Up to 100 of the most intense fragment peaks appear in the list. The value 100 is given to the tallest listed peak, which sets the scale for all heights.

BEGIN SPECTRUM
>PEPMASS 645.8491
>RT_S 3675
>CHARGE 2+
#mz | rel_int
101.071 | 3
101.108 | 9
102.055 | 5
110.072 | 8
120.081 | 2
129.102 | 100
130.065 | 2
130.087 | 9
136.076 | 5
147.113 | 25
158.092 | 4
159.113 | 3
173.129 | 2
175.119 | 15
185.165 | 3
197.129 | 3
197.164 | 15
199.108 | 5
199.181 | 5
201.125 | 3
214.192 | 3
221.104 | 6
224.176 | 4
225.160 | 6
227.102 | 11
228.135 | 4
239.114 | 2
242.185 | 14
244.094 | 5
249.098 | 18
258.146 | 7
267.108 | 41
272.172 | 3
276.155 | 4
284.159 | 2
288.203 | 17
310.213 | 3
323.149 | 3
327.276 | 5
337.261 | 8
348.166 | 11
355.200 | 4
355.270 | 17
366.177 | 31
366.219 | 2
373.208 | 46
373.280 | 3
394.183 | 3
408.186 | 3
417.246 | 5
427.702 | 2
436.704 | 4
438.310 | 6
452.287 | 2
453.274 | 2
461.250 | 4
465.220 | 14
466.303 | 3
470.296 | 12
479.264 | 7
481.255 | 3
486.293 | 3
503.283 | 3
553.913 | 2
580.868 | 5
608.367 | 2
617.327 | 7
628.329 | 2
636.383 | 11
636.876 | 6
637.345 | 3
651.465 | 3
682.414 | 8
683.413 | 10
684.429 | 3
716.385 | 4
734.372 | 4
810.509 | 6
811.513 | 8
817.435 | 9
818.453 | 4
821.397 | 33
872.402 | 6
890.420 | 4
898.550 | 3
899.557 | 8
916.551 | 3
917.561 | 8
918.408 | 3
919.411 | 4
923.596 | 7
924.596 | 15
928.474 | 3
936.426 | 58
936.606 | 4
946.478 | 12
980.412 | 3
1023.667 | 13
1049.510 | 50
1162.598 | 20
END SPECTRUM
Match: KLIN[+0.9840]STSEEIR
Assignment confidence: 0.99
Molecular formula: C54H95N15O21
Calculated mass: 1289.6827 Da
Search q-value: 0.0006
Residues the ladder does not order: T6-S7
Fragment ions: a1 at 101.108, imm. E at 102.055, y1-NH3 at 158.092, y1 at 175.119, a2 at 214.192, b2-H2O at 224.176, b2-NH3 at 225.160, b2 at 242.185, y2 at 288.203, a3 at 327.276, b3-H2O at 337.261, b3 at 355.270, b7²⁺ at 373.208, y3 at 417.246, b4-H2O at 452.287, b4-NH3 at 453.274, b4 at 470.296, y6 at 734.372, y7 at 821.397, y8-H2O at 918.408, y8 at 936.426, y9 at 1049.510, y10 at 1162.598

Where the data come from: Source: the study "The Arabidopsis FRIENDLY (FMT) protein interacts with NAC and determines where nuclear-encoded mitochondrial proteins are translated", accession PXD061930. In terms of species, the sample is from Arabidopsis thaliana. The study asks which proteins are near the Arabidopsis FRIENDLY (FMT) protein during translation, using TurboID proximity labelling. Seedlings expressing Turbo-FMT or the Turbo-YFP control were labelled with biotin, with or without prior cycloheximide to block translation. Biotinylated proteins were purified and identified by LC-MS/MS. Experimental condition: material: seedlings; time: 8 days growth, 6 h biotin labelling; medium: liquid medium; extract: streptavidin-purified biotinylated proteins, on-bead trypsin digest. The enzyme used for digestion was trypsin. MS used: Q Exactive Plus.